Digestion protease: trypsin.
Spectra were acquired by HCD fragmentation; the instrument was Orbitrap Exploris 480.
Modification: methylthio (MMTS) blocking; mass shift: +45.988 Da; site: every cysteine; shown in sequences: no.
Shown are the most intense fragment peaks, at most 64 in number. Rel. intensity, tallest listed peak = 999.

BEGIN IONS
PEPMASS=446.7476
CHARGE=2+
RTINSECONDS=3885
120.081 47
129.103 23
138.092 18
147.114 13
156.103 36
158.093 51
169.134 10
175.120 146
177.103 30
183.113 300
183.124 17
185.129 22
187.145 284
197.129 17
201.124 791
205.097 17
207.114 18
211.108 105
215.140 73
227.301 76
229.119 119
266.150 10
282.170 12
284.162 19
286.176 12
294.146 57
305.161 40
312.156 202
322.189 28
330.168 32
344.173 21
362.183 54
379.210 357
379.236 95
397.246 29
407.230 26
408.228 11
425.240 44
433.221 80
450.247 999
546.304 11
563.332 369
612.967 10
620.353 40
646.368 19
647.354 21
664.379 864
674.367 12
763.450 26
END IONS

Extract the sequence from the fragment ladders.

Precursor: m/z 446.7476; charge: 2+; neutral mass: 891.481 Da.

Starting from water plus a proton (19.018), the y series reads from the C-terminus:
y1 175.120: +156.102 = R
y2 322.189: +147.069 = F
y3 379.210: +57.021 = G
y4 450.247: +71.037 = A
y5 563.332: +113.085 = L/I
y6 664.379: +101.047 = T
y7 763.450: +99.071 = V
Going from the last y ion to the whole peptide (MH+): 129.04 = E

The b series is read from the N-terminus and starts from a proton (1.007):
b2 229.119: +228.112 = a gap that may be D + L/I, or E + V, or M + P (this step gives no order)
b3 330.168: +101.049 = T

Matched peptide: EVTLAGFR. Calculated mass: 891.481 Da. Note that the steps do not separate L from I.

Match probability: 99%
Fragment matches:
| m/z | ion |
|---|---|
| 450.247 | y4 |
| 664.379 | y6 |
| 201.124 | a2 |
| 563.332 | y5 |
| 379.210 | y3 |
| 187.145 | int(TL-CO) |
| 312.156 | b3-H2O |
| 175.120 | y1 |
| 229.119 | b2 |
| 211.108 | b2-H2O |
| 433.221 | y4-NH3 |
| 215.140 | int(TL) |
| 362.183 | y3-NH3 |
| 158.093 | y1-NH3 |
| 120.081 | imm. F |
| 425.240 | b4-H2O |
| 305.161 | y2-NH3 |
| 330.168 | b3 |
| 177.103 | int(GF-CO) |
| 322.189 | y2 |
| 763.450 | y7 |
| 185.129 | int(LA) |
| 647.354 | y6-NH3 |
| 646.368 | y6-H2O |
| 197.129 | int(TL-H2O) |
| 205.097 | int(GF) |
| 282.170 | y5^2+ |
| 286.176 | int(TLA) |
| 546.304 | y5-NH3 |